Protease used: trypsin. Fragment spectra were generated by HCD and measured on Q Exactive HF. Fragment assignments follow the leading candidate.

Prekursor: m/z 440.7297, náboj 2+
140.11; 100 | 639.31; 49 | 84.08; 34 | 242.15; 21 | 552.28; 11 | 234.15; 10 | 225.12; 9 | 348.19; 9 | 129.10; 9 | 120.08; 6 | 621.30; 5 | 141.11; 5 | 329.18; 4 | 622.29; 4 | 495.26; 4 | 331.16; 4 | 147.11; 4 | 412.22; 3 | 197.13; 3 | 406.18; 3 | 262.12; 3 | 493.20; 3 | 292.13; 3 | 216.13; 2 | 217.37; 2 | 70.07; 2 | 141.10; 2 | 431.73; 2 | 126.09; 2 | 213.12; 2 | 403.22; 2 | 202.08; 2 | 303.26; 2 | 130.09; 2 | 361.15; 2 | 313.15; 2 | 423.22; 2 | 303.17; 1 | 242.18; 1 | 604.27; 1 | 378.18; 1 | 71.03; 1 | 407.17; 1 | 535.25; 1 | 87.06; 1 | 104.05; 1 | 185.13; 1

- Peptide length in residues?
  Number of residues: 8.

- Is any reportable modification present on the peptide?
  Yes, it bears propionylation on K2.

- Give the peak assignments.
  147.11 -> y1, 234.15 -> y2, 348.19 -> y3, 495.26 -> y4, 552.28 -> y5, 639.31 -> y6, 412.22 -> y7^2, 242.15 -> b2, 329.18 -> b3, 129.10 -> y1-18, 130.09 -> y1-17, 216.13 -> y2-18, 331.16 -> y3-17, 535.25 -> y5-17, 621.30 -> y6-18, 622.29 -> y6-17, 403.22 -> y7-18^2, 225.12 -> b2-17, 431.73 -> precursor-18^2, 202.08 -> int. NS, 262.12 -> int. FN, 292.13 -> int. SGF, 406.18 -> int. SGFN, 84.08 -> imm(K-17), 87.06 -> imm(N), 120.08 -> imm(F)

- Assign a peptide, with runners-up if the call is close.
  GK[Propionyl]SGFNSK - 0.90

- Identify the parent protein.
  Heterogeneous nuclear ribonucleoprotein C-like 1 (HNRNPCL1, O60812), residues 156 to 163; number of other genes with the same peptide: 3.

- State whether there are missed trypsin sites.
  No.